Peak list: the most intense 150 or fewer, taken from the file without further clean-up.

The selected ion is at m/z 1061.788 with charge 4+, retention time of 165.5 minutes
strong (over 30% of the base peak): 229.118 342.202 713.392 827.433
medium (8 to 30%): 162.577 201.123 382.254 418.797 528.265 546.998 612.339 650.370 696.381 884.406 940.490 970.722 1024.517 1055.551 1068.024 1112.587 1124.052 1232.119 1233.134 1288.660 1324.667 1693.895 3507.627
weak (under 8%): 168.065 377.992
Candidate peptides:
1) DLIADSNPM(ox)VVANAVAALSEISESHPNSNLLDLNPQNINK, probability 0.90
Elemental formula: C180H295N51O65S
Theoretical neutral mass: 4243.1067 Da
Bond coverage: 11 of 39
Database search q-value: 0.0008
From protein: AP complex subunit beta (ap2b1, A0A6P6K6X7)
Protein positions: 167-206
Observed mass: 4243.123 Da
Residues whose order the peaks leave open: D1-L2, A4-D5, S6-A17, S19-E20, I21-H25, N27-L31, D32-L33, P35-K40
Fragment ions: y6 at 713.392 | y7 at 827.433 | y9 at 1055.551 | y15 at 1693.895 | y20 2+ at 1124.052 | y22 2+ at 1232.119 | y23 2+ at 1288.660 | b2 at 229.118 | b3 at 342.202 | b5 at 528.265 | b26 2+ at 1324.667 | y6-NH3 at 696.381 | a2 at 201.123

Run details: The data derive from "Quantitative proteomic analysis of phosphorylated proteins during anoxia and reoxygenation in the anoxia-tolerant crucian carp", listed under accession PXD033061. Sample species: Carassius carassius. Sample conditions: material: brain; extract: phosphopeptides (TiO2 enrichment). Protein cleavage by trypsin. Acquired on Q Exactive.